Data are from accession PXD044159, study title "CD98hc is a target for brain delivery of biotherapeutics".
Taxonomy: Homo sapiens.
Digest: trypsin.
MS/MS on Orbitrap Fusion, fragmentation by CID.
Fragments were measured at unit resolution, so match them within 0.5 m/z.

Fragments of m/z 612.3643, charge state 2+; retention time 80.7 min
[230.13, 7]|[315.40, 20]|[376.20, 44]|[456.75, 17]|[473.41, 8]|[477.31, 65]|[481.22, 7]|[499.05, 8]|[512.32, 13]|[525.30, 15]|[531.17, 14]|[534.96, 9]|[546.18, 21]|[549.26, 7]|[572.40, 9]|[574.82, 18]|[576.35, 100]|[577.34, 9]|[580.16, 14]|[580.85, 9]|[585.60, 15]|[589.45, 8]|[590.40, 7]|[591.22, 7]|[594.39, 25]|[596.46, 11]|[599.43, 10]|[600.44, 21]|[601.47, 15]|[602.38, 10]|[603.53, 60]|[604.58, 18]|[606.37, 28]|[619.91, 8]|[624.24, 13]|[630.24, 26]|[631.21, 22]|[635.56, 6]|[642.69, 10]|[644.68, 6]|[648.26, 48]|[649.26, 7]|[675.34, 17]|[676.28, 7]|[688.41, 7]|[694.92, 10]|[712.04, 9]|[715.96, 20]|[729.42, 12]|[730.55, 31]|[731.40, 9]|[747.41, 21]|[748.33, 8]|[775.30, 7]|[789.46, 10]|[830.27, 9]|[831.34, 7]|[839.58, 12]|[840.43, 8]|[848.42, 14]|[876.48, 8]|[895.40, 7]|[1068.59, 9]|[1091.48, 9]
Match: SLFSNVVTK[TMT6plex]
Reliability: almost certain, 99%
Lower-ranked matches: none
Modified residues: a TMT 6/10/11-plex tag on K9
Molecular formula: C53[13C]4H95N12[15N]O16
Theoretical neutral mass: 1222.7124 Da
Precursor error: +1.3 ppm
Species: Homo sapiens
Peaks accounted for:
- 576.35: y3
- 477.31: y2
- 603.53: parent-H2O^2
- 648.26: b6
- 376.20: y1
- 630.24: b6-H2O
- 747.41: b7
- 675.34: y4
- 531.17: b5-H2O
- 848.42: b8
- 512.32: y7^2
- 729.42: b7-H2O
- 789.46: y5
- 577.34: y3+i
- 876.48: y6
- 748.33: b7+i
- 549.26: b5
- 676.28: y4+i
- 649.26: b6+i